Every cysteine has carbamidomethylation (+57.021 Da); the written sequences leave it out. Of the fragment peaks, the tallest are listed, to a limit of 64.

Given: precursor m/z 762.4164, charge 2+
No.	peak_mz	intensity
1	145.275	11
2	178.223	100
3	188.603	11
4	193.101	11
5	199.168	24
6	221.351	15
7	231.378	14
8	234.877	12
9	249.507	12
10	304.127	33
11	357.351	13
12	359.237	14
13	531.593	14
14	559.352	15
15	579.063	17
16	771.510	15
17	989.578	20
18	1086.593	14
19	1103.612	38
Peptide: SSFVNSMLVSLLAR
Confidence in the match: 0.90
Calculated mass: 1522.8177 Da
Share of listed intensity explained: 37%
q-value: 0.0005
Order not fixed by the main ion series: S1-V4, S6-M7, L8-V9, S10-L11, L12-R14
Peak identities:
m/z 304.13: b3-H2O
m/z 359.24: y3
m/z 559.35: y5
m/z 771.51: y7
m/z 989.58: y9
m/z 1086.59: y10-NH3
m/z 1103.61: y10

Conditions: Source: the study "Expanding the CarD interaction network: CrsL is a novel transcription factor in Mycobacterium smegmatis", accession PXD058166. The sample was obtained from Mycolicibacterium smegmatis. Sample details: material: cells; genotype: CarD-FLAG; treatment: anhydrotetracycline induction; dose: 1 ng/mL anhydrotetracycline; time: stationary phase (24 h); medium: Middlebrook 7H9 with 0.2% glycerol and 0.05% Tween 80; extract: anti-FLAG immunoprecipitation eluate. The digest was prepared with trypsin. Peptides were fragmented with HCD and the spectra were recorded on Orbitrap Fusion Lumos.